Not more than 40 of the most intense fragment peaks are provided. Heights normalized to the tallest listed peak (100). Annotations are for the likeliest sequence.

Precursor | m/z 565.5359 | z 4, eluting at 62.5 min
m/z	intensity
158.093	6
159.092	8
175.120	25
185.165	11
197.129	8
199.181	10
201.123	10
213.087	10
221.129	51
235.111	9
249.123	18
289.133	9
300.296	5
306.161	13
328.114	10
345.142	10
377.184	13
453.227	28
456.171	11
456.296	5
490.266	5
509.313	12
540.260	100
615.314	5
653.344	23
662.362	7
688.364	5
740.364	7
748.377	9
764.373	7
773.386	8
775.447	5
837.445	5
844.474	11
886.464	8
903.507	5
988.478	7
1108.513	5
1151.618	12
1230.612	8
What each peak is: y1 +R at 175.120 | y2 +M at 306.161 | y3 +F at 453.227 | y4 +S at 540.260 | y5 +L at 653.344 | y9 at 1108.513 | b2 +TF at 249.123 | b3 +Q at 377.184 | b4 +L at 490.266 | b10 at 1151.618 | y1-NH3 at 158.093 | y2-NH3 at 289.133 | y6-NH3 at 764.373 | a2 at 221.129 | int LS at 201.123 | int PD at 213.087 | int PDD at 328.114 | int PDDQ at 456.171
Leading candidate: TFQLEGKPHIPDDQLSFMR
Match confidence: secure, 99%
Modified residues: none; Formula: C101H155N27O30S; Calculated monoisotopic mass: 2258.1154 Da; Precursor mass error: -0.4 ppm; Share of listed intensity explained: 68%; Cleavages seen: 9 of 18

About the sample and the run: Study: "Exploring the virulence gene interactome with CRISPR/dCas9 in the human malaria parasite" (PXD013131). Organism: Plasmodium falciparum 3D7. Sample conditions: strain: 3D7. Proteins were cut into peptides with trypsin. Fragmentation was carried out by HCD, with Q Exactive HF-X as the instrument.